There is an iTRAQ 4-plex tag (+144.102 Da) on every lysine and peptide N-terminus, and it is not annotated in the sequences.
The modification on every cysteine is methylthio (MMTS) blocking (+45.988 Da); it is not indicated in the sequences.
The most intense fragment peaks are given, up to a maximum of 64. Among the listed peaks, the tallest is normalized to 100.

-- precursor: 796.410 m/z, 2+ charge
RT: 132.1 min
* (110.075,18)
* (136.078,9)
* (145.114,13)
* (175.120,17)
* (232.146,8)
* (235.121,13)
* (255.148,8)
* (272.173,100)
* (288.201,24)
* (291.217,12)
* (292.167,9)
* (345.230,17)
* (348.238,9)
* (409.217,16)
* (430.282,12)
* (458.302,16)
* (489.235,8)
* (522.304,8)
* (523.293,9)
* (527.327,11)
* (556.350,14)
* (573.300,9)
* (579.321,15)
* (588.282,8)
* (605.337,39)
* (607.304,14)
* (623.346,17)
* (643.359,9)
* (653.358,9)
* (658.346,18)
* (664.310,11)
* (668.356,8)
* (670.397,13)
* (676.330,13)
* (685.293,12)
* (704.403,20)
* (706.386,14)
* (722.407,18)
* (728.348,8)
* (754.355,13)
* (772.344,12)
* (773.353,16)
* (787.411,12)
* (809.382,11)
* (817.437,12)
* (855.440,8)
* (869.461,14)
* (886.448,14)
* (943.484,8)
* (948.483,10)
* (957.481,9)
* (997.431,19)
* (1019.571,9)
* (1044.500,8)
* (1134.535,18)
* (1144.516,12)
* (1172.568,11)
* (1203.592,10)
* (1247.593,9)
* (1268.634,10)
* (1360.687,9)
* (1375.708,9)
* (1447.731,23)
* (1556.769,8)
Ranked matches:
- SILCVVESPADLR (99%)
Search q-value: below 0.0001; Source protein: Recombination protein RecR (recR, B5EJE1); Position in protein: 80-92; Protein's organism: Acidithiobacillus ferrooxidans; Precursor neutral mass: 1590.805 Da; Order not shown by the fragments: V6-E7, S8-D11
Interpreted peaks: 175.120 is y1 | 288.201 is y2 | 658.346 is y6 | 886.448 is y8 | 1134.535 is y10 | 1247.593 is y11 | 1360.687 is y12 | 232.146 is b1 | 345.230 is b2 | 458.302 is b3 | 607.304 is b4 | 706.386 is b5 | 787.411 is prec-H2O^2+

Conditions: Taxonomy: Acidithiobacillus ferrooxidans ATCC 53993. Sample details: strain: ATCC 53993; material: cells; itraq mix: control (114), adapted to 100 mM CdSO4 (115), 60 min shock in 75 mM CdSO4 (116). The digesting enzyme was trypsin. The experiment used TripleTOF 5600 as its mass spectrometer.